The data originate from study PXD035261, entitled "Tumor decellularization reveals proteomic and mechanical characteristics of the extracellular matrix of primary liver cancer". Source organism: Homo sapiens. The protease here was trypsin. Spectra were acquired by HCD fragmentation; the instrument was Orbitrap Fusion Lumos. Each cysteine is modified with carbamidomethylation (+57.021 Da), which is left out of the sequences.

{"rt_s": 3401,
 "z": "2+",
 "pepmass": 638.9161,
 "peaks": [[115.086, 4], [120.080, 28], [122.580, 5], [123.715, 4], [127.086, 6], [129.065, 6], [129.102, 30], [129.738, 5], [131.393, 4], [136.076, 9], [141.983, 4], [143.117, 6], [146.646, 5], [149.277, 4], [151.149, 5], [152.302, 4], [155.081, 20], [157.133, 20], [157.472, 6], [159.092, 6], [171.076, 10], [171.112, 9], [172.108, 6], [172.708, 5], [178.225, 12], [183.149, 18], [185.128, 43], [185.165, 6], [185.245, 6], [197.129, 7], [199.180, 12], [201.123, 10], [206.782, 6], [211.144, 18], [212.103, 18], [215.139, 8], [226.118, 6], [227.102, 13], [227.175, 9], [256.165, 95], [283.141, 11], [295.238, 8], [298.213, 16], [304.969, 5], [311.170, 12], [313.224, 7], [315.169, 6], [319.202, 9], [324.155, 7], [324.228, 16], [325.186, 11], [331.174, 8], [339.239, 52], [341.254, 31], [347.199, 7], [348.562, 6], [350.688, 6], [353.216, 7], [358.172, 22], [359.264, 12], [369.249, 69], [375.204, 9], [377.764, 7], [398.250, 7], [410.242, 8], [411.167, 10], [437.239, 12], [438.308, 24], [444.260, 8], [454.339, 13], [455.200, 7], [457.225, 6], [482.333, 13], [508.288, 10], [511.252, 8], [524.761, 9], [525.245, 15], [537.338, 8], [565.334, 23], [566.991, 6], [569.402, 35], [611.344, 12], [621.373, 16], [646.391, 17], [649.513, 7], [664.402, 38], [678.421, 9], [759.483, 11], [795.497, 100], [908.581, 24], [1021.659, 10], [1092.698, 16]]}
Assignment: LAALLPEPLKVI (0.99)
Modifications: none | Error: +0.8 ppm | Cleavages seen: 6 of 11 | Stretches of unproven order: L1-A2, P6-E7, P8-L9, K10-I12
Matched peaks: 157.133 = a2; 185.128 = b2; 256.165 = b3; 298.213 = int ALL; 324.155 = int PEP; 324.228 = int LLP; 339.239 = int PLK; 341.254 = y3-H2O; 359.264 = y3; 369.249 = b4; 398.250 = y7++; 437.239 = int LPEP; 438.308 = int PLKV; 454.339 = y4-H2O; 482.333 = b5; 565.334 = int PEPLK; 569.402 = y5; 664.402 = int PEPLKV; 795.497 = y7; 908.581 = y8; 1021.659 = y9; 1092.698 = y10